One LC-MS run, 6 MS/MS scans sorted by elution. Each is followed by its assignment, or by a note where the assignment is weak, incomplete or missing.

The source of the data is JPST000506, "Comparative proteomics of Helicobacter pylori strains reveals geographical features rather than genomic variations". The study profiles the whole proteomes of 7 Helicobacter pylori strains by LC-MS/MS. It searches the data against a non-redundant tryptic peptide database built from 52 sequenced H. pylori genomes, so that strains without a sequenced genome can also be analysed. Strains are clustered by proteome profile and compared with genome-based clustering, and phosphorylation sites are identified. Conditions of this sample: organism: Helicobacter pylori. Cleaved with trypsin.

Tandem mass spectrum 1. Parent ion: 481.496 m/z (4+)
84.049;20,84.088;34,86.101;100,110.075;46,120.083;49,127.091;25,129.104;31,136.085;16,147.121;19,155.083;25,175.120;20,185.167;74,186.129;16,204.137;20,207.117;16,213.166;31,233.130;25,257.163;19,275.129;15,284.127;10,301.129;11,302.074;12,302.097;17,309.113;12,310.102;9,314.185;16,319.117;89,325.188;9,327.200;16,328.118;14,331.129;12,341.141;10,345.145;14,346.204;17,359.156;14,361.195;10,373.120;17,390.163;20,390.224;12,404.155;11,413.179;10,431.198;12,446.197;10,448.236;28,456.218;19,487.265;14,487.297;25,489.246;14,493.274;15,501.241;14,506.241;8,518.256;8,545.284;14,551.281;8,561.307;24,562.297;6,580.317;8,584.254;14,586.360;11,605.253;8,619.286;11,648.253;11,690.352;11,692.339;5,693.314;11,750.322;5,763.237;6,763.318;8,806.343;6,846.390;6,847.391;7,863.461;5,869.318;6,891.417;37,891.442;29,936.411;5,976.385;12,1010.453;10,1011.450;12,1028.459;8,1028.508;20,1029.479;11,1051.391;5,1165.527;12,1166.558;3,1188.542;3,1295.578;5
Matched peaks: [(175.120, "y1"), (361.195, "y2"), (448.236, "y3"), (561.307, "y4"), (690.352, "y5"), (891.442, "y7"), (1028.508, "y8"), (1165.527, "y9"), (806.343, "y13²⁺"), (213.166, "b2"), (431.198, "y3-NH3"), (1010.453, "y8-H2O"), (1011.450, "y8-NH3"), (506.241, "y8-NH3²⁺"), (847.391, "y14-NH3²⁺"), (551.281, "b10-H2O²⁺"), (185.167, "a2"), (331.129, "internal SNE"), (390.163, "internal PYE")]
Shortlist:
#1 VIVGPYEHHSNEISWR | 99%
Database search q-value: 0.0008

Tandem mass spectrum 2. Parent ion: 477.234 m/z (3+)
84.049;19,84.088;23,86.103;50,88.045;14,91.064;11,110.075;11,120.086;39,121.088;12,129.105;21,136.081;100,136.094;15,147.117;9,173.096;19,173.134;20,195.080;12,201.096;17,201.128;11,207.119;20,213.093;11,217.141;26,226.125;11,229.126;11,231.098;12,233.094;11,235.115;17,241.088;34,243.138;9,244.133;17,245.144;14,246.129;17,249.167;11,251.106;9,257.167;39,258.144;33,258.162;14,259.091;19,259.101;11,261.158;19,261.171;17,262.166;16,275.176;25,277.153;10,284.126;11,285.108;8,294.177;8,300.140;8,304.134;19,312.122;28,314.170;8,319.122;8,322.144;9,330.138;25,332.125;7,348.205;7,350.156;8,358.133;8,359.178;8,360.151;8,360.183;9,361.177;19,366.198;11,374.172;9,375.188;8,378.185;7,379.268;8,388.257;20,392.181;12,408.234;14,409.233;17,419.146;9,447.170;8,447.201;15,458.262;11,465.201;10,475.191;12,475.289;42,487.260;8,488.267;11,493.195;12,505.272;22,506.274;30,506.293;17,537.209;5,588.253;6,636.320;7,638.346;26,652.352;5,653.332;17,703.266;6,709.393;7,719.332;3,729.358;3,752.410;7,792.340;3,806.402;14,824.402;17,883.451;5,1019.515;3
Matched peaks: [(147.117, "y1"), (275.176, "y2"), (388.257, "y3"), (475.289, "y4"), (638.346, "y5"), (709.393, "y6"), (824.402, "y7"), (259.091, "b2"), (330.138, "b3"), (493.195, "b4"), (792.340, "b7"), (129.105, "y1-H2O"), (258.144, "y2-NH3"), (458.262, "y4-NH3"), (806.402, "y7-H2O"), (241.088, "b2-H2O"), (312.122, "b3-H2O"), (475.191, "b4-H2O"), (588.253, "b5-H2O"), (703.266, "b6-H2O"), (231.098, "a2"), (465.201, "a4"), (304.134, "internal AYS-H2O"), (322.144, "internal AYS"), (392.181, "internal YID")]
Shortlist:
#1 EEAYIDAYSLQK | 99%
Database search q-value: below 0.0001

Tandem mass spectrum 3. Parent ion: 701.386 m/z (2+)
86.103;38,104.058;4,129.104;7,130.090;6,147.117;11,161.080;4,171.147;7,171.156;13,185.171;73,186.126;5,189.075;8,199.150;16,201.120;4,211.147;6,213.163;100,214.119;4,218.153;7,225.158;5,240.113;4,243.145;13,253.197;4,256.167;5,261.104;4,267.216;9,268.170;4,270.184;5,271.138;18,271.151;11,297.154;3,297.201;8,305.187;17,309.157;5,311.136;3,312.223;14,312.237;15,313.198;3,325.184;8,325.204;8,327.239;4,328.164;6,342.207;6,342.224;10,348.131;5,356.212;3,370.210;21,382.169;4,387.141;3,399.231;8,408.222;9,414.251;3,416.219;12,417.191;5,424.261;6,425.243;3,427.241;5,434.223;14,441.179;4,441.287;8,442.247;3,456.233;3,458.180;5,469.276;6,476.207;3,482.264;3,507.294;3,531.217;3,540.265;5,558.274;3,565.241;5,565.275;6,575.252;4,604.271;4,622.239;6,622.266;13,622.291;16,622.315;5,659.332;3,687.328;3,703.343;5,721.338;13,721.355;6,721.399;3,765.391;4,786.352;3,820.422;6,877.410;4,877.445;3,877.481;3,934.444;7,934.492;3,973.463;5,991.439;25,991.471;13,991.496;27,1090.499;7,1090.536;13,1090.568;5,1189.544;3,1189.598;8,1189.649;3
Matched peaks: [(147.117, "y1"), (218.153, "y2"), (305.187, "y3"), (434.223, "y4"), (565.275, "y5"), (622.291, "y6"), (721.355, "y7"), (820.422, "y8"), (877.445, "y9"), (934.444, "y10"), (991.496, "y11"), (1090.568, "y12"), (1189.649, "y13"), (213.163, "b2"), (312.223, "b3"), (129.104, "y1-H2O"), (130.090, "y1-NH3"), (201.120, "y2-NH3"), (416.219, "y4-H2O"), (417.191, "y4-NH3"), (604.271, "y6-H2O"), (703.343, "y7-H2O"), (973.463, "y11-H2O"), (185.171, "a2"), (171.147, "internal VV-CO"), (199.150, "internal VV"), (214.119, "internal VGG"), (256.167, "internal VVG"), (271.138, "internal VGGG"), (348.131, "internal MES")]
Shortlist:
#1 IVVVGGGVVGMESAK | 99%
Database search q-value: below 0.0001

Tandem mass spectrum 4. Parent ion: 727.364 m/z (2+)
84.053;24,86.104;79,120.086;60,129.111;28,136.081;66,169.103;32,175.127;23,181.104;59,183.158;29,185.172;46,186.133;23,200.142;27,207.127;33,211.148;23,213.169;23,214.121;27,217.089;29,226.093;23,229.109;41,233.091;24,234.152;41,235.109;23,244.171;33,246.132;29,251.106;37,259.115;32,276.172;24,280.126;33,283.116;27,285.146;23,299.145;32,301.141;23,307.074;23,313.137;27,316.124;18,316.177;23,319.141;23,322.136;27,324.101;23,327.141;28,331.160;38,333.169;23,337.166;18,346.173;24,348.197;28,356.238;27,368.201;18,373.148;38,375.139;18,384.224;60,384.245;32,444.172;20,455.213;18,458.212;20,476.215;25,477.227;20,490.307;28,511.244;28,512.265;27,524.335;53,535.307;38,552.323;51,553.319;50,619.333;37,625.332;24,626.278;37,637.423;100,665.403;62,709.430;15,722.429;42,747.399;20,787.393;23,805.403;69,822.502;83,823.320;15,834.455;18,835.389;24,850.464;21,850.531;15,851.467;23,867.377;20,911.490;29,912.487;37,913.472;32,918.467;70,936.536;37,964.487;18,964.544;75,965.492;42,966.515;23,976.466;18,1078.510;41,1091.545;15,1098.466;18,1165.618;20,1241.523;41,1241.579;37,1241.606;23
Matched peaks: [(276.172, "y2"), (490.307, "y4"), (619.333, "y5"), (805.403, "y7"), (918.467, "y8"), (1078.510, "y9"), (1241.579, "y10"), (835.389, "b7"), (787.393, "y7-H2O"), (185.172, "a2"), (129.111, "immonium R")]
Shortlist:
#1 IVYC[Carbamidomethyl]IGEELTTR | 90%
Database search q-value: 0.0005

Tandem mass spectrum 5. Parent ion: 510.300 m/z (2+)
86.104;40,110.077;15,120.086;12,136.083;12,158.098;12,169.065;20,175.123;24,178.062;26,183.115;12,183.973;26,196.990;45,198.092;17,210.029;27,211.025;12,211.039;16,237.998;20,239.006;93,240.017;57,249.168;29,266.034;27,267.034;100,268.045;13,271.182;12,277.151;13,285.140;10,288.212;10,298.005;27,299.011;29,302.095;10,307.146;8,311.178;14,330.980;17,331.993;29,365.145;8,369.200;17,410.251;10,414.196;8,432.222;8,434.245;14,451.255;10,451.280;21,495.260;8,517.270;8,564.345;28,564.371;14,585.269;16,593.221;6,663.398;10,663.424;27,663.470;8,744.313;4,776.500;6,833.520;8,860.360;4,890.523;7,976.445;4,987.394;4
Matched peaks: [(175.123, "y1"), (288.212, "y2"), (451.255, "y3"), (564.345, "y4"), (663.424, "y5"), (776.500, "y6"), (833.520, "y7"), (890.523, "y8"), (158.098, "y1-NH3"), (271.182, "y2-NH3"), (434.245, "y3-NH3"), (169.065, "b2-H2O")]
Shortlist:
#1 EGGLVIYLR | 99%
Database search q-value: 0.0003

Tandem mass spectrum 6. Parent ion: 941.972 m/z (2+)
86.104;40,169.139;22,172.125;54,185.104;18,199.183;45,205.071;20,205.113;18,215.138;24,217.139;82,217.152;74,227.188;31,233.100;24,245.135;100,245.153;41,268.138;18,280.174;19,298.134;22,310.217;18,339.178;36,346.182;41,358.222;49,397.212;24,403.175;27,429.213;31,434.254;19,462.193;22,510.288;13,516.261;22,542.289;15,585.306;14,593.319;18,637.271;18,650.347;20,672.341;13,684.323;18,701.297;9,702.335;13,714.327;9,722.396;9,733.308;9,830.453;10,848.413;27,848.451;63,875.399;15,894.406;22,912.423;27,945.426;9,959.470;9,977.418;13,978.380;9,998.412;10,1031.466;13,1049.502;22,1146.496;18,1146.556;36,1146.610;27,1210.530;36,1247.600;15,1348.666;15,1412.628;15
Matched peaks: [(397.212, "y3"), (510.288, "y4"), (714.327, "y6"), (912.423, "y8"), (1210.530, "y11"), (1412.628, "y13"), (245.135, "b2"), (358.222, "b3"), (593.319, "y5-CH4SO"), (650.347, "y6-CH4SO"), (894.406, "y8-H2O"), (1049.502, "y10-CH4SO"), (1146.556, "y11-CH4SO"), (1247.600, "y12-CH4SO"), (1348.666, "y13-CH4SO"), (217.139, "a2")]
Shortlist:
#1 MLILTTPSNPTGM[Oxidation]LYSK | 50%
#2 MLILTTPSNPTGM[Oxidation]IYSK | 50%
Leucine and isoleucine cannot be told apart here.